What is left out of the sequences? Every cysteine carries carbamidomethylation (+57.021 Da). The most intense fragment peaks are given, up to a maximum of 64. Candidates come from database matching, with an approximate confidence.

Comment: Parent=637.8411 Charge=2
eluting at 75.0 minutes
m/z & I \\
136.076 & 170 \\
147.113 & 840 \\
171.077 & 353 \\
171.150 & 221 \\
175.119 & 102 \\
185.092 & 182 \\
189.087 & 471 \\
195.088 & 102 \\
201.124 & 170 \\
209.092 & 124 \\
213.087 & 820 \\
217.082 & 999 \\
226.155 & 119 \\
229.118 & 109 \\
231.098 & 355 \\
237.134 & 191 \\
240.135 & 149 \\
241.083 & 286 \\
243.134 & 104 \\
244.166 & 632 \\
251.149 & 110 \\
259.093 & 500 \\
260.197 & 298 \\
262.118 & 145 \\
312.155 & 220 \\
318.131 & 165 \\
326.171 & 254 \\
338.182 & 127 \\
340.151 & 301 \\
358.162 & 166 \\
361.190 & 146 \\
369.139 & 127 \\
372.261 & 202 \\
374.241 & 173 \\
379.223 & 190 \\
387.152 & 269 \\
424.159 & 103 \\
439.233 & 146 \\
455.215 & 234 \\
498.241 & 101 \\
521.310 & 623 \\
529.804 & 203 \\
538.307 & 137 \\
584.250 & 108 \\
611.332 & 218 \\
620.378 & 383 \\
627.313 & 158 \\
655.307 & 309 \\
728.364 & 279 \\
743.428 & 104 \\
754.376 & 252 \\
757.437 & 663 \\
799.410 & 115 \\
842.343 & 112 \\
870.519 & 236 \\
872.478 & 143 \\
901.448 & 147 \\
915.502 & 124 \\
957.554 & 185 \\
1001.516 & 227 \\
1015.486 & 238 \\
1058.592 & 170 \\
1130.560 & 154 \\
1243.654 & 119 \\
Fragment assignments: y1 147.113, y2 260.197, y3 374.241, y4 521.310, y5 620.378, y6 757.437, y6^2 379.223, y7 870.519, y8 957.554, y9^2 529.804, b2 217.082, b3 318.131, b6 655.307, b7 754.376, b8 901.448, b9 1015.486, b4-18 387.152, a2 189.087, a6 627.313, internal-SL 201.124, internal-HV 237.134, internal-LH 251.149, internal-FN 262.118, internal-SLH 338.182, internal-VFN 361.190, internal-TSLH 439.233
Rank 1: TDTSLHVFNLK (very high, 99%)
Calculated mass: 1273.6667 Da; Precursor error: +0.8 ppm; Share of listed intensity explained: 49%; Observed mass: 1273.668 Da; Residues the ladder does not order: T1-D2
Likely also present: EEVVPDLEEEELEKPK/3 at m/z 637.98, with y2 244.166, b2 259.093, b3 358.162, y3 372.261, y6 743.428, y7 872.478, y8 1001.516, y9 1130.560

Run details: Source species: Bombyx mori. Sample details: material: whole animal; time: egg, freshly laid (white); stage: egg. The digesting enzyme was trypsin. MS instrument: Orbitrap Exploris 480 | fragmentation: HCD.